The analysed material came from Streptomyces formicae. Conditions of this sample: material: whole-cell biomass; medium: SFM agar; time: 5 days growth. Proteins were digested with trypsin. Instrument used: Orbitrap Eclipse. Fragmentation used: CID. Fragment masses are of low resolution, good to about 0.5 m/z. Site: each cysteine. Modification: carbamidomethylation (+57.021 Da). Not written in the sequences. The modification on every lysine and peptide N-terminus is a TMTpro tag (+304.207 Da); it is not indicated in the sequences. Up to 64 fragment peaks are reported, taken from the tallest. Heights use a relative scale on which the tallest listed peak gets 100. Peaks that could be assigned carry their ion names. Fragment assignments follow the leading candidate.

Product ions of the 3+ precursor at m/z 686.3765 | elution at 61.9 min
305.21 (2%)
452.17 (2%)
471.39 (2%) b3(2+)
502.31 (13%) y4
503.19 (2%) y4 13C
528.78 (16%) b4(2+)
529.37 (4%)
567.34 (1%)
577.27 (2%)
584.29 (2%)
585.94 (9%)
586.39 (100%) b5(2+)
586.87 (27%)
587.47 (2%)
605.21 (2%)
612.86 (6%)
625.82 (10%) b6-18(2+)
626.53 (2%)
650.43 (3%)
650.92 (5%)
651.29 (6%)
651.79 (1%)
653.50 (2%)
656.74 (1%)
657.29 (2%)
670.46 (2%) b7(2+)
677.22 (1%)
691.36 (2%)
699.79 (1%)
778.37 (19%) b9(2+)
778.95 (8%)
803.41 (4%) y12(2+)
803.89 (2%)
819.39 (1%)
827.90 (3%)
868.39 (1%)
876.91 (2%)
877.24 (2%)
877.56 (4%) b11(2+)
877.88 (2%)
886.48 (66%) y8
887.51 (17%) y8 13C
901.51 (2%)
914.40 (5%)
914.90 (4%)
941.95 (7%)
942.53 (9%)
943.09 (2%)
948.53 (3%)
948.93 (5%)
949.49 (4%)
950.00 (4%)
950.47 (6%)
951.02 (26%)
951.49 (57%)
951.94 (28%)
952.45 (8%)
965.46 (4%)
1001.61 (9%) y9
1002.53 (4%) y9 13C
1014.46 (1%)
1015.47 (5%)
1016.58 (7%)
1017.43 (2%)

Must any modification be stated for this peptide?
No, there is none to report.

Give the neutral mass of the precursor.
Using (m/z − 1.00728) × 3, the mass is 2056.108 Da.

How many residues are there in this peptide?
It contains 13 residues.

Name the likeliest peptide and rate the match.
FGKDDPATDVVER - almost certain

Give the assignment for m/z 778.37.
That's b9(2+) at m/z 778.37, in other words the first 9 residues (FGKDDPATD), charge 2+.

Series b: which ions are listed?
b3, b4, b5, b7, b9 and b11.